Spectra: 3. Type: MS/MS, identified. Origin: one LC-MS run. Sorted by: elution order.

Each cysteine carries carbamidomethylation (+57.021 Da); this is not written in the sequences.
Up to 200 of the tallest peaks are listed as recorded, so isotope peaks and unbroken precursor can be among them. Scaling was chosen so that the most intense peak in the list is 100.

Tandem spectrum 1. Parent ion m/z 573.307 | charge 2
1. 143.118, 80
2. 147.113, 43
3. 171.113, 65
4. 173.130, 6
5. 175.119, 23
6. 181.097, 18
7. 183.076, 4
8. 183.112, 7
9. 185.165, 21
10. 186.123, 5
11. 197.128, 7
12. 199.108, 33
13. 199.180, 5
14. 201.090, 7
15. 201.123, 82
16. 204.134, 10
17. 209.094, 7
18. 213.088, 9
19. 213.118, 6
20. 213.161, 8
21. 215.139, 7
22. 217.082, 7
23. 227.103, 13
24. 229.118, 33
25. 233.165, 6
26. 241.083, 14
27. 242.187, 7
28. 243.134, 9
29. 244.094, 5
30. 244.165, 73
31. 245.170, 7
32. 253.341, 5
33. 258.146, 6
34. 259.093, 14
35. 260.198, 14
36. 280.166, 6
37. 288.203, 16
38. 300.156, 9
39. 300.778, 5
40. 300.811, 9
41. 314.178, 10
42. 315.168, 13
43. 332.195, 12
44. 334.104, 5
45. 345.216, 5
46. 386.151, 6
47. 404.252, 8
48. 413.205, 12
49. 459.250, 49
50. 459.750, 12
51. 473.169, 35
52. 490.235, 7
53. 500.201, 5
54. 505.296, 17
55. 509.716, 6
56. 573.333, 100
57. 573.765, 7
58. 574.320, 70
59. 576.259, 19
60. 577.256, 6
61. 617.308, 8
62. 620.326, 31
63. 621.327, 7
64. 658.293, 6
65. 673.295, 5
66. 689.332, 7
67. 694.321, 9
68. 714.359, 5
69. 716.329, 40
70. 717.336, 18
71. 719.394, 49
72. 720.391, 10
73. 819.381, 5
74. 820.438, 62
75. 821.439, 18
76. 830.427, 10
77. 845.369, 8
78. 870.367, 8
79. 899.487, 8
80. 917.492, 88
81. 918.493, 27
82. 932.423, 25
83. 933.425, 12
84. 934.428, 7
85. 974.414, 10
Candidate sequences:
* VEPTVDTSGIK: 99%
Elemental formula: C49H84N12O19
Theoretical neutral mass: 1144.5976 Da
Peak labels:
- 147.113: y1 +K
- 260.198: y2 +I
- 404.252: y4 +SG
- 505.296: y5 +T
- 620.326: y6 +D
- 719.394: y7 +V
- 820.438: y8 +T
- 917.492: y9 +P
- 459.250: y9++
- 229.118: b2 +VE
- 242.187: y2-H2O
- 899.487: y9-H2O
- 201.123: a2
- 258.146: internal-SGI
- 413.205: internal-PTVD
- 459.750: y9++ M+1
- 621.327: y6 M+1
- 821.439: y8 M+1
- 918.493: y9 M+1

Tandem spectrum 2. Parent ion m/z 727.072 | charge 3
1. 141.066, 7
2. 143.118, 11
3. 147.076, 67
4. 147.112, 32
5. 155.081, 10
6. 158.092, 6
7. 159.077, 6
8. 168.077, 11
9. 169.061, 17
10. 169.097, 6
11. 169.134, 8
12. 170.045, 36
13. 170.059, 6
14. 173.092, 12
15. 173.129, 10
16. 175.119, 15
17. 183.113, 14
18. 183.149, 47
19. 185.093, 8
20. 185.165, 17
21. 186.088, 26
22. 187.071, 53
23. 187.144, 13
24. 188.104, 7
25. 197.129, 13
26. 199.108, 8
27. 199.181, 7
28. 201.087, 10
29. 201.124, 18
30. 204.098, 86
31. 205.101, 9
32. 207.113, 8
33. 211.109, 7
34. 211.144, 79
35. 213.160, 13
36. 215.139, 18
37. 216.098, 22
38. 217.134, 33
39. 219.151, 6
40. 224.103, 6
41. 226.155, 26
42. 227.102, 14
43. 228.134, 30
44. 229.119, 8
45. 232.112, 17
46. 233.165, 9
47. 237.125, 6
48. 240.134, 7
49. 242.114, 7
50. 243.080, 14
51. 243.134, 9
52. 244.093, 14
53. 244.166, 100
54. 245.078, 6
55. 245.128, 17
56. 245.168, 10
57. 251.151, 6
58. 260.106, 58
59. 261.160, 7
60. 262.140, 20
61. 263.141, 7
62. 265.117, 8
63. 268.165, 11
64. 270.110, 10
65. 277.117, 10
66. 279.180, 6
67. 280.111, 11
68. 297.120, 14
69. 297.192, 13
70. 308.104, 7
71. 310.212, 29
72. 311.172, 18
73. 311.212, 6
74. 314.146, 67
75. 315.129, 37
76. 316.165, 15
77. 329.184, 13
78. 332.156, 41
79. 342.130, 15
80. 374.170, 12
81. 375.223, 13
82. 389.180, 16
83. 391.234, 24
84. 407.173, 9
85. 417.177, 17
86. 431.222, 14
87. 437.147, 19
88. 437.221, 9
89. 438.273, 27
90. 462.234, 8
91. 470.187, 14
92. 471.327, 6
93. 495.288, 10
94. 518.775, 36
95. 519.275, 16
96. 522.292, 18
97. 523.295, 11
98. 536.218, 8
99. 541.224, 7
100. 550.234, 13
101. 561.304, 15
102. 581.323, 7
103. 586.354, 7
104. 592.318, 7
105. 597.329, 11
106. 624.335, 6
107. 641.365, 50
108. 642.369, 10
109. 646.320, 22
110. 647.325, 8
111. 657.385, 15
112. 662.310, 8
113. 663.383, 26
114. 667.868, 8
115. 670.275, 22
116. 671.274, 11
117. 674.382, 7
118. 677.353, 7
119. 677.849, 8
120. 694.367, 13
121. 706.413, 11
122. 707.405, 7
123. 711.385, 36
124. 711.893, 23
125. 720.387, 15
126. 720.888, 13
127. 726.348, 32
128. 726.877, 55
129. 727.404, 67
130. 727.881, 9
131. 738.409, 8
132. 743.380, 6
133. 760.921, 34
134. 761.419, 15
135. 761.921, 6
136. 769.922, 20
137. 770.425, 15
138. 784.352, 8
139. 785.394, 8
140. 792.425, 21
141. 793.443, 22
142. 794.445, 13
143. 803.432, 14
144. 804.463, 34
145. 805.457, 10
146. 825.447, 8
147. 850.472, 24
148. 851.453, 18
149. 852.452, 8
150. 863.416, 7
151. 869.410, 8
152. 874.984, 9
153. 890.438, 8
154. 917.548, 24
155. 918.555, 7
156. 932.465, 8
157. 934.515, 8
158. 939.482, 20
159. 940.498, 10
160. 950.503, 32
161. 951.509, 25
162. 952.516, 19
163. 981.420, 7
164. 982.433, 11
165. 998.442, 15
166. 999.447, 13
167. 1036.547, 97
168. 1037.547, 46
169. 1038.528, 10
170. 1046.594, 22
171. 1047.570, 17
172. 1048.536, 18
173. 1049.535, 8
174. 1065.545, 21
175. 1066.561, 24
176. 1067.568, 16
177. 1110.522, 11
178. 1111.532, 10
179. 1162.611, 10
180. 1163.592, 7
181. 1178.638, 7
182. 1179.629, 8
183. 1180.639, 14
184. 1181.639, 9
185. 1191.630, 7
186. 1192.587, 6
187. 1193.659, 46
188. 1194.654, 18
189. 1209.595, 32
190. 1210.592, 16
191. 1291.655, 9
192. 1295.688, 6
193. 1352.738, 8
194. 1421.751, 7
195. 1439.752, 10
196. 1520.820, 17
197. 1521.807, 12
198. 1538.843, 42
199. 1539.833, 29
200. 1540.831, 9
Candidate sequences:
* KPAPDKTTIDLTASVPLVQGQ: 90%
Elemental formula: C96H163N25O32
Theoretical neutral mass: 2178.1896 Da
Peak labels:
- 147.076: y1 +Q
- 204.098: y2 +G
- 332.156: y3 +Q
- 431.222: y4 +V
- 641.365: y6 +PL
- 226.155: b2 +KP
- 297.192: b3 +A
- 738.409: b7
- 1180.639: b11
- 1352.738: b13 +TA
- 1439.752: b14 +S
- 720.387: b14++
- 1538.843: b15 +V
- 769.922: b15++
- 874.984: b17++ +PL
- 186.088: y2-H2O
- 187.071: y2-NH3
- 314.146: y3-H2O
- 315.129: y3-NH3
- 624.335: y6-NH3
- 279.180: b3-H2O
- 667.868: b13-H2O++
- 1421.751: b14-H2O
- 711.385: b14-H2O++
- 1520.820: b15-H2O
- 760.921: b15-H2O++
- 310.212: internal-VPL
- 438.273: internal-PLVQ
- 495.288: internal-PLVQG
- 205.101: y2 M+1
- 642.369: y6 M+1
- 711.893: b14-H2O++ M+1
- 720.888: b14++ M+1
- 761.419: b15-H2O++ M+1
- 761.921: b15-H2O++ M+2
- 770.425: b15++ M+1
- 1181.639: b11 M+1
- 1539.833: b15 M+1
- 1540.831: b15 M+2
Probably co-isolated: VCFELFADKVPK, 2+, precursor 726.88. Ions: y1 147.112, y2 244.166, b2 260.106, b3 407.173, y4 471.327, b4 536.218, y5 586.354, y7 804.463, y8 917.548, b8 982.433, y9 1046.594, b9 1110.522, y10 1193.659, b10 1209.595

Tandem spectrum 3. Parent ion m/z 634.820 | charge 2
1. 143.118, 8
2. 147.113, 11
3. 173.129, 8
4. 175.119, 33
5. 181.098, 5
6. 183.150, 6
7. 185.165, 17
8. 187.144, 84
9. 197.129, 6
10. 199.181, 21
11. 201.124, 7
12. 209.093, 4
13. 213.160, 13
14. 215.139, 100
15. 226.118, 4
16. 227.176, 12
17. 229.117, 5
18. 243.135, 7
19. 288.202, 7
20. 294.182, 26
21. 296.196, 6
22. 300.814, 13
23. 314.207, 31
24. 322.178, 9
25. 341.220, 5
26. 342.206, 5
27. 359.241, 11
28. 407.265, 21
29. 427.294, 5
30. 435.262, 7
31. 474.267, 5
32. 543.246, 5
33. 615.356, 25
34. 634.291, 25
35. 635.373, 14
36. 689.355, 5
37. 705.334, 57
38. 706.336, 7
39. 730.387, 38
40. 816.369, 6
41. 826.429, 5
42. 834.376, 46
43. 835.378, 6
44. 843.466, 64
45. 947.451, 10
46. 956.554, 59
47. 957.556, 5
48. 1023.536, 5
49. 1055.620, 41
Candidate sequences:
* [-17.0265]-QPLLEACDALR: 99%
Elemental formula: C54H89N15O18S
Theoretical neutral mass: 1267.6231 Da
Peak labels:
- 175.119: y1 +R
- 288.202: y2 +L
- 359.241: y3 +A
- 474.267: y4 +D
- 705.334: y6 +AC
- 834.376: y7 +E
- 947.451: y8 +L
- 209.093: b2 +[-17.0265]-QP
- 322.178: b3 +L
- 435.262: b4 +L
- 816.369: y7-H2O
- 181.098: a2
- 294.182: a3
- 407.265: a4
- 706.336: y6 M+1
- 835.378: y7 M+1

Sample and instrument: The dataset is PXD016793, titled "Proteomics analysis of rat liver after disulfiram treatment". The biological material was derived from Rattus norvegicus. Liver homogenized in sodium deoxycholate buffer, reduced/alkylated (TCEP, chloroacetamide), trypsin digested, SDB-RPS StageTip cleanup; nanoLC C18 120 min gradient, Q Exactive HF-X DDA top20 HCD positive mode; MaxQuant LFQ. Sample conditions: strain: Sprague-Dawley; material: liver; treatment: disulfiram; dose: 100 mg/kg body weight; medium: standard diet; time: 12 weeks. Protease: trypsin. Which fragmentation method? HCD.